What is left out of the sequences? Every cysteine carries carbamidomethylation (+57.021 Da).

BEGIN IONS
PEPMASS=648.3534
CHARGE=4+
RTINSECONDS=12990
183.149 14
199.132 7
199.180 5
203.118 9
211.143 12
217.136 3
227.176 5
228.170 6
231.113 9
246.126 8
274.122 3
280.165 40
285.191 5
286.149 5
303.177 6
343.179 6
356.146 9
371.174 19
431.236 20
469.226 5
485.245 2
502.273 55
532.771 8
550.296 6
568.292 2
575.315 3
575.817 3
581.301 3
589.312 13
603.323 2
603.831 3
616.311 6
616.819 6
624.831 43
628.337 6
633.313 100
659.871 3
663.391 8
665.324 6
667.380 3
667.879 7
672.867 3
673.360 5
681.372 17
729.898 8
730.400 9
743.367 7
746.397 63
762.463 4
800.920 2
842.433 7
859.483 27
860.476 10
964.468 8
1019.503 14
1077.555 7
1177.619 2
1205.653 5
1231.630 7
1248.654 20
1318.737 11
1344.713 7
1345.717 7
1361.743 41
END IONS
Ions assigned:
LP-CO internal	183.149
LL-CO internal	199.180
LP internal	211.143
LL internal	227.176
LC-CO internal	246.126
LC internal	274.122
b2	285.191
y2-NH3	286.149
y2	303.177
PLC internal	371.174
y3	431.236
y4-NH3	485.245
y4	502.273
b9²⁺	532.771
b10²⁺	589.312
b11²⁺	624.831
y5	633.313
b12-NH3²⁺	672.867
b12²⁺	681.372
b13²⁺	729.898
b13²⁺ 13C	730.400
y6	746.397
y7	859.483
y8	1019.503
b10	1177.619
b11-NH3	1231.630
b11	1248.654
b12-NH3	1344.713
b12-NH3 13C	1345.717
b12	1361.743
Call: [Carbamyl]-LKDALLDHDLALPLCLLMAQQR
Assignment confidence: confident, 99%
Also possible: nothing close
Modifications: carbamylation on the N-terminus
Precursor error: +2.9 ppm
Share of listed intensity explained: 71%
Cleavages seen: 13 of 21
Taxon: Homo sapiens
Measured neutral mass: 2589.384 Da
Stretches of unproven order: L1-K2, D3-D9, Q21-R22

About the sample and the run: The origin of the sample is Homo sapiens. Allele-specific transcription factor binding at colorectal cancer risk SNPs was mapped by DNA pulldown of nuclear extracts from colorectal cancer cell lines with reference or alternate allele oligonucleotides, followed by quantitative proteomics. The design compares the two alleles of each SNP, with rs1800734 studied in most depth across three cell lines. Conditions of this sample: strain: LoVo. Cleaved with trypsin. Fragmentation mode: HCD.